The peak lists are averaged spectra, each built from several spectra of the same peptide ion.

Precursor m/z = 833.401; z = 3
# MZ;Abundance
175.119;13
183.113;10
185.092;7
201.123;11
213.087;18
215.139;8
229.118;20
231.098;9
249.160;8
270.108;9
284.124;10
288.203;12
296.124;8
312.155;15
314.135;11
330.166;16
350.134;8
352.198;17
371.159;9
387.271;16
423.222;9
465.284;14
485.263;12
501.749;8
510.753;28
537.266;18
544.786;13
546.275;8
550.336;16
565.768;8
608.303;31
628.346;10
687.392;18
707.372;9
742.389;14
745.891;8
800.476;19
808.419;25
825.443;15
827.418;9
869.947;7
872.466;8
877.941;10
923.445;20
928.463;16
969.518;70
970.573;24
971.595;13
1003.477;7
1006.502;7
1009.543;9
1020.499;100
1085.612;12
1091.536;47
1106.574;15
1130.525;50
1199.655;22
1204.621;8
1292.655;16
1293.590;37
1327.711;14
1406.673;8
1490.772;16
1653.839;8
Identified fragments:
y3: 423.22
y4: 537.27
y5: 608.30
y6: 707.37
y7: 808.42
y8: 923.45
y9: 1020.50
y9++: 510.75
y10: 1091.54
y10++: 546.28
y11: 1204.62
b2: 215.14
b3: 352.20
b4: 465.28
b5: 628.35
y9-NH3: 1003.48
y9-H2O++: 501.75
internal-APD: 284.12
internal-PDT-H2O: 296.12
internal-PDT: 314.14
Assignment: TLHIYN[Deamidated]WSDYIAPDTVANFEK
Match probability: 99%
Modified residues: deamidation on N6 | Molecular formula: C116H164N26O36 | Calculated mass: 2497.1802 Da | Share of listed intensity explained: 37% | Residues the ladder does not order: T1-L2, N6-Y10, F19-K21

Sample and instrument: The sample comes from Escherichia coli. Fragmentation by HCD.